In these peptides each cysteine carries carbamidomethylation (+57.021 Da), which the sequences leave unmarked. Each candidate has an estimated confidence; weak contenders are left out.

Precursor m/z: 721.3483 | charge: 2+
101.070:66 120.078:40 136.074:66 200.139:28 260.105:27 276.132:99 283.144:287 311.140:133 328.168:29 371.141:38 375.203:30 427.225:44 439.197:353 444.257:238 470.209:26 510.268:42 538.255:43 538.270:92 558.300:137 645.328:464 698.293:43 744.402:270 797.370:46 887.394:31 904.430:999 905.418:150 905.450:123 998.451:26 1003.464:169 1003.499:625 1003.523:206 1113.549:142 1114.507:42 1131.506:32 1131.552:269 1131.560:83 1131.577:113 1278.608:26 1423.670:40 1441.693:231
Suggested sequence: YFQVCVSNPTAR (0.99)
Modifications: only the fixed ones
Matched intensity: 76%
Backbone bonds with an ion: 7 of 11
Precursor neutral mass: 1440.682 Da
Residues whose order the peaks leave open: Y1-F2, P9-R12
Interpreted peaks: imm Q 101.070, imm F 120.078, imm Y 136.074, VC internal 260.105, a2 283.144, b2 311.140, FQV internal 375.203, y4-NH3 427.225, b3 439.197, y4 444.257, a4 510.268, b4 538.270, y5 558.300, y6 645.328, b5 698.293, y7 744.402, b6 797.370, y8-NH3 887.394, y8 904.430, b8 998.451, y9 1003.499, y10-H2O 1113.549, y10 1131.560, precursor 1441.693

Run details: The protease here was trypsin. The mass spectrometer was TripleTOF 5600.